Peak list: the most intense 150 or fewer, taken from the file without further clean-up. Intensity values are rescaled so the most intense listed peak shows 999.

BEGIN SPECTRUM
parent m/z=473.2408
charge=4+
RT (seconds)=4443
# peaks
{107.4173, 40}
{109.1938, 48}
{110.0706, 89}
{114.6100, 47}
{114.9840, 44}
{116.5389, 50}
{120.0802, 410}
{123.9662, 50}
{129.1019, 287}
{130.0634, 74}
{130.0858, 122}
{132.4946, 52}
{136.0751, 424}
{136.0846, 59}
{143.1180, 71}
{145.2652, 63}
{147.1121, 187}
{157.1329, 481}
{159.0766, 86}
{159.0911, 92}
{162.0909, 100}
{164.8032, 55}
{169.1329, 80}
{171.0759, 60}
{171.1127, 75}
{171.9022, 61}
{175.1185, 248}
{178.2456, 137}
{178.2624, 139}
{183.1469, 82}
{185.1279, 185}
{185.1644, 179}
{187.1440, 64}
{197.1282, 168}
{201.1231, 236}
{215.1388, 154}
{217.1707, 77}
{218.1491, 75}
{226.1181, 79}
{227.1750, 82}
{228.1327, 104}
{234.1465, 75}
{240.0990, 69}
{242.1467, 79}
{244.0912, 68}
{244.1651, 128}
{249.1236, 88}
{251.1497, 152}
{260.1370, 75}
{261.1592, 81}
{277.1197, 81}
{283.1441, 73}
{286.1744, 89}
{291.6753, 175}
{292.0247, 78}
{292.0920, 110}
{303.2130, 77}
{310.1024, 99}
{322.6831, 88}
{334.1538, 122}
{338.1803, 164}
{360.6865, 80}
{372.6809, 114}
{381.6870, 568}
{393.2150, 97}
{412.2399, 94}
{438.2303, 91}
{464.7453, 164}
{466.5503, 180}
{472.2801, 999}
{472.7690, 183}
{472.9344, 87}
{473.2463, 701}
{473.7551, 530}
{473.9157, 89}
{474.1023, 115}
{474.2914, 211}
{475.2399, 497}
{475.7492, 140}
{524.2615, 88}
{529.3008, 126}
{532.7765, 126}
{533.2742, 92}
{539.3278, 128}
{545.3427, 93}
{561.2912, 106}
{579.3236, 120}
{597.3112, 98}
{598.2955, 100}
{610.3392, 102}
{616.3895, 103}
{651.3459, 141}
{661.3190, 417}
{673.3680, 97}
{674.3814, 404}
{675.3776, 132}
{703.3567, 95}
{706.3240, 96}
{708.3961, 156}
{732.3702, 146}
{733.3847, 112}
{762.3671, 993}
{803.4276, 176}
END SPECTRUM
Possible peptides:
1. VLHM(ox)LSENFEEEIRK	0.99
Elemental formula: C82H132N22O27S | Theoretical neutral mass: 1888.9353 Da | Error: -0.6 ppm | Residues the ladder does not order: V1-L5, S6-E7, E12-I13
Matched peaks:
mz,ion
110.0706,immonium H
120.0802,immonium F
129.1019,y1-H2O
130.0858,y1-NH3
147.1121,y1
185.1644,a2
303.2130,y2
393.2150,y6-H2O++
475.7492,y7++
524.2615,y8-NH3++
532.7765,y8++
533.2742,y8++ iso1
545.3427,y4
610.3392,b5
674.3814,y5
762.3671,y12-NH3++
803.4276,y6

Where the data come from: Sample details: organism: Saccharomyces cerevisiae. The protein sample was treated with trypsin for digestion. Fragmentation mode: HCD.